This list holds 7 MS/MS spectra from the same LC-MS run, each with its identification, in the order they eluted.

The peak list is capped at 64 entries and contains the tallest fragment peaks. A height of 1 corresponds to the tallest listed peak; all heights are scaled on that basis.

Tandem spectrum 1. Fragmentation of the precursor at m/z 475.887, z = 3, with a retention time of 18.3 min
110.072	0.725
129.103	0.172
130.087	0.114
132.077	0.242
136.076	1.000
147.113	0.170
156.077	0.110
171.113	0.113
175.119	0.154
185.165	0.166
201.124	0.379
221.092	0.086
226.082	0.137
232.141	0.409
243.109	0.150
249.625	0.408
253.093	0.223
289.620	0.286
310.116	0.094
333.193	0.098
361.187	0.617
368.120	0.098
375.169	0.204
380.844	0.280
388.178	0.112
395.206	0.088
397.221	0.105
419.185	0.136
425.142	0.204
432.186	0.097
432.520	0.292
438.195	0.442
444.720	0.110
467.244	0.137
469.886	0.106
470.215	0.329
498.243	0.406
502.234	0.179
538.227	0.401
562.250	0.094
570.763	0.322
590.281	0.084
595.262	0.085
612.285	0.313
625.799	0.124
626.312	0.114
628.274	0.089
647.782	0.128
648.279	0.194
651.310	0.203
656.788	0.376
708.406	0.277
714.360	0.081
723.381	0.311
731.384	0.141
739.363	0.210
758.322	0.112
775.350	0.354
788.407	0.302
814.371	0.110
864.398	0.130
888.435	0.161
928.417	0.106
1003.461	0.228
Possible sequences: {"LGDHDIYNHEGR": "secure, 99%"}
Matched peaks: 136.076: imm. Y; 110.072: imm. H; 361.187: y_3+; 438.195: y_11+++; 232.141: y_2+; 249.625: y_4++; 498.243: y_4+; 538.227: b_5+; 656.788: y_11++; 775.350: y_6+; 470.215: p-NH3+++; 570.763: y_9++; 612.285: y_5+; 380.844: y_9+++; 1003.461: y_8+; 253.093: internal DH; 425.142: internal GDHD; 651.310: b_6+; 648.279: y_11-NH3++; 502.234: y_8++; 888.435: y_7+; 175.119: y_1+; 419.185: y_10+++; 647.782: y_11-H2O++; 171.113: b_2+; 388.178: y_6++; 758.322: y_6-NH3+; 814.371: b_7+; 444.720: y_7++; 928.417: b_8+; 469.886: p-H2O+++; 368.120: internal DHD; 310.116: internal GDH; 562.250: y_9-NH3++; 628.274: y_10++; 595.262: y_5-NH3+

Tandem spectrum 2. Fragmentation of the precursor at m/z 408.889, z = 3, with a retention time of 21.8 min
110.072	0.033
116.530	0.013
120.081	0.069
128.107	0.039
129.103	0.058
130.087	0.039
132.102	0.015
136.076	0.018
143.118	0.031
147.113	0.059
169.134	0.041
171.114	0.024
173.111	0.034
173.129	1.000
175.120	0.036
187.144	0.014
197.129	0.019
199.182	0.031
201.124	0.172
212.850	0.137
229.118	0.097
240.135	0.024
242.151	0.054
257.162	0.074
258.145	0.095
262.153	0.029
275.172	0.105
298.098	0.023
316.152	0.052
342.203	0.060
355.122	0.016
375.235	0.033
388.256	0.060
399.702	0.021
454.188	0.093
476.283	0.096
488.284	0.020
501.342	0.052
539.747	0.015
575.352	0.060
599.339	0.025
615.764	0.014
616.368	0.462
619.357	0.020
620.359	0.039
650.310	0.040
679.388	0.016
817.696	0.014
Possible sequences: {"C[Carbamidomethyl]HGVPVVTISR": "probable, 90%"}
Matched peaks: 476.283: y_4+; 454.188: b_4+; 575.352: y_5+; 650.310: b_6+; 175.120: y_1+; 375.235: y_3+; 110.072: imm. H; 262.153: y_2+; 298.098: b_2+; 355.122: b_3+

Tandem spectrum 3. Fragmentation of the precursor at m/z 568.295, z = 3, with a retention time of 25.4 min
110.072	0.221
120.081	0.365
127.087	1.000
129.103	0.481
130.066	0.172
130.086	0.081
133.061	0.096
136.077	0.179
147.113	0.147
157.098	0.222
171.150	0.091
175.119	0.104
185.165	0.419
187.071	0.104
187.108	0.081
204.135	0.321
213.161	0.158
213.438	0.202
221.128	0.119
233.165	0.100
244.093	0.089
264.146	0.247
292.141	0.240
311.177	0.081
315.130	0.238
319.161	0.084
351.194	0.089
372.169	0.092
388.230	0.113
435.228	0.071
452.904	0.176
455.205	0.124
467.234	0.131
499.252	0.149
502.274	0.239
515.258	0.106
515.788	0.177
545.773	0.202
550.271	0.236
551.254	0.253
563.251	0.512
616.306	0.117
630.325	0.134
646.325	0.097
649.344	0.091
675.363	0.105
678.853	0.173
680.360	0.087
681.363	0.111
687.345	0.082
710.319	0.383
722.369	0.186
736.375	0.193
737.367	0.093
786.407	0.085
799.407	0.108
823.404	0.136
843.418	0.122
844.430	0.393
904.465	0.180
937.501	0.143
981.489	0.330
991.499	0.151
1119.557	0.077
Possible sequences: {"IVYAHQSPASFNAAAR": "secure, 98%"}
Matched peaks: 185.165: a_2+; 120.081: imm. F; 502.274: y_5+; 110.072: imm. H; 736.375: y_7+; 904.465: y_9+; 136.077: imm. Y; 213.161: b_2+; 991.499: y_10+; 388.230: y_4+; 799.407: b_7+; 175.119: y_1+; 372.169: internal YAH; 649.344: y_6+; 1119.557: y_11+

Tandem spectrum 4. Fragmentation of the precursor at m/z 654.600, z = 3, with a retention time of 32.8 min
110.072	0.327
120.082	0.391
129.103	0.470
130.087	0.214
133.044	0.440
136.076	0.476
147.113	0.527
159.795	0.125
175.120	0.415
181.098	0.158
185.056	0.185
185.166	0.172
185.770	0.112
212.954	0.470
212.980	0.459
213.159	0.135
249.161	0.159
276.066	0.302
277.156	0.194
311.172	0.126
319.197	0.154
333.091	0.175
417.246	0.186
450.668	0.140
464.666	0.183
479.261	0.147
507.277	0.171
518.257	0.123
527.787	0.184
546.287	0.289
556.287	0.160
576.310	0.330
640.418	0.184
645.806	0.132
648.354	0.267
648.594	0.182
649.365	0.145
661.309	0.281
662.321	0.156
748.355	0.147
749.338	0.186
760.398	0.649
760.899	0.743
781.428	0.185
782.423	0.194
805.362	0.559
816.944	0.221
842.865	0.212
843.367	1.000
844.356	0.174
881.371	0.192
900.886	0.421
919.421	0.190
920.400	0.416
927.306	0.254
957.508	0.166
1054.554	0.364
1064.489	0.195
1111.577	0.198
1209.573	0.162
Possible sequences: {"C[Carbamidomethyl]DGYRDC[Carbamidomethyl]LDGSDELER selected as M+2": "secure, 99%"}
Matched peaks: 843.367: y_14++ iso1; 805.362: y_7+; 136.076: imm. Y; 133.044: a_1+; 920.400: y_8+; 175.120: y_1+; 276.066: b_2+; 546.287: y_4+; 661.309: y_5+; 927.306: b_7+; 842.865: y_14++; 417.246: y_3+; 333.091: b_3+; 748.355: y_6+

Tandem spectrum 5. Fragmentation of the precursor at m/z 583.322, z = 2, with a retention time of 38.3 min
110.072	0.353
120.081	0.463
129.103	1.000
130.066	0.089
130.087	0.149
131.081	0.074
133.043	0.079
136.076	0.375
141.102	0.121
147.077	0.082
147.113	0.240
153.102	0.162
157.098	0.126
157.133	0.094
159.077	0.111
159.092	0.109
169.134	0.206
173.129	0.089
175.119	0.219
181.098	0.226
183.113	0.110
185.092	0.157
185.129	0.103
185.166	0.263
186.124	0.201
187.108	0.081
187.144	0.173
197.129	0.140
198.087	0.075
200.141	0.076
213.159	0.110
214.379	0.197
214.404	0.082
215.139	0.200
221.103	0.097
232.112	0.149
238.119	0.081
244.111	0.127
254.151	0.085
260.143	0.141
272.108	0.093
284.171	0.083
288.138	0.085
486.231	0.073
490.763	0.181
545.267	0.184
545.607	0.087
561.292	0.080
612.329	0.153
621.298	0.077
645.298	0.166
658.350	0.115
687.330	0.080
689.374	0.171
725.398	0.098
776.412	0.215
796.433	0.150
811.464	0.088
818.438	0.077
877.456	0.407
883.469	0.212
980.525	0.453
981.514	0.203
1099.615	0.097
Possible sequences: {"GKPSAIGNFFK": "secure, 99%"}
Matched peaks: 129.103: y_1-H2O+; 120.081: imm. F; 980.525: y_9+; 147.113: y_1+; 883.469: y_8+; 186.124: b_2+; 490.763: y_9++; 796.433: y_7+; 130.087: y_1-NH3+; 725.398: b_8+

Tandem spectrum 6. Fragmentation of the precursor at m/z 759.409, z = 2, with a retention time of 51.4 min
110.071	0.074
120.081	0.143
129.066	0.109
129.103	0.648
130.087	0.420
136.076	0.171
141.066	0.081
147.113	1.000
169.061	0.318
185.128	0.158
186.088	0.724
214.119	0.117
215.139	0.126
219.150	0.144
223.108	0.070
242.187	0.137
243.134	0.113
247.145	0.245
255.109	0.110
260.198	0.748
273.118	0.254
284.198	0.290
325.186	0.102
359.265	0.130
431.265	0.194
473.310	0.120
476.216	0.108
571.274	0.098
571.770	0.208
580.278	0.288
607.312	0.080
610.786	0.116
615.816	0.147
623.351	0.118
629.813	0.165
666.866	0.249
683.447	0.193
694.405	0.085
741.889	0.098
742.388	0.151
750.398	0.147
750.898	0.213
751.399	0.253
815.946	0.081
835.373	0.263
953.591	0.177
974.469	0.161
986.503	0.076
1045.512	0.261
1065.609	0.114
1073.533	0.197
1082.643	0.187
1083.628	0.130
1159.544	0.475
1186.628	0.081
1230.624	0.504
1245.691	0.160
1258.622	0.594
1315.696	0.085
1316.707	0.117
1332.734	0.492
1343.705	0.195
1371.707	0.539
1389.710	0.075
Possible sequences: {"GQSYENRPLNVLK": "secure, 99%"}
Matched peaks: 147.113: y_1+; 260.198: y_2+; 186.088: b_2+; 129.103: y_1-H2O+; 1258.622: b_11+; 1371.707: b_12+; 1230.624: a_11+; 1332.734: y_11+; 1159.544: b_10+; 130.087: y_1-NH3+; 169.061: b_2-NH3+; 580.278: b_10++; 835.373: b_7+; 1045.512: b_9+; 273.118: b_3+; 751.399: p-NH3++ iso1; 666.866: y_11++; 750.898: p-NH3++; 571.770: b_10-NH3++; 1343.705: a_12+; 683.447: y_6+; 1082.643: y_9+; 953.591: y_8+; 136.076: imm. Y; 629.813: b_11++; 1245.691: y_10+; 750.398: p-H2O++; 242.187: y_2-H2O+; 359.265: y_3+; 473.310: y_4+; 623.351: y_10++; 1316.707: y_11-NH3+ iso1; 214.119: internal NV; 1065.609: y_9-NH3+; 255.109: b_3-H2O+; 325.186: internal PLN; 571.274: b_10-H2O++; 1315.696: y_11-NH3+

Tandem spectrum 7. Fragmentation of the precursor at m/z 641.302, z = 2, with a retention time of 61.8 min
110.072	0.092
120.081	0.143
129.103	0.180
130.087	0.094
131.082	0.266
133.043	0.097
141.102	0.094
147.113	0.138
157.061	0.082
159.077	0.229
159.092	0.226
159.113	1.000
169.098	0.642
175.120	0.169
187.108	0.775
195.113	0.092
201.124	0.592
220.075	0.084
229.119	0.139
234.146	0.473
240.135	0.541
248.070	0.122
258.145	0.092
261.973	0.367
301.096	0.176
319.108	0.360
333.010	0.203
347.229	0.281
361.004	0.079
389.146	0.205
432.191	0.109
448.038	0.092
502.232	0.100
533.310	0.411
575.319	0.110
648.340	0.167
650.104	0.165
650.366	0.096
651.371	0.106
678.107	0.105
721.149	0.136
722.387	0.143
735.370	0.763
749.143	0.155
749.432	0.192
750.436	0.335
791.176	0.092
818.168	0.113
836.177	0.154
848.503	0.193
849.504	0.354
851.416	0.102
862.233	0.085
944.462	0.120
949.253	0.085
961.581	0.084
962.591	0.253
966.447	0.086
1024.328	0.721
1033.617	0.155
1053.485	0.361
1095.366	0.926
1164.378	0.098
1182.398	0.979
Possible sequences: {"DISDEFSEAIR": "probable, 90%"}
Matched peaks: 201.124: a_2+; 1053.485: y_9+; 175.120: y_1+; 722.387: y_6+; 120.081: imm. F; 229.119: b_2+; 575.319: y_5+; 851.416: y_7+; 966.447: y_8+

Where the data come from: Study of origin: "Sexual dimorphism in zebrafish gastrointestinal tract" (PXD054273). The sample was obtained from Danio rerio. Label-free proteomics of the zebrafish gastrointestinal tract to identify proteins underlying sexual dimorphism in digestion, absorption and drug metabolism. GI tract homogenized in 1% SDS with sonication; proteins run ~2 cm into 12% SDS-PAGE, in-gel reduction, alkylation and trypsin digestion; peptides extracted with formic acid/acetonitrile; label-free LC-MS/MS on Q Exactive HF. enzyme=trypsin. Instrument used: Q Exactive HF. Fragmentation used: HCD.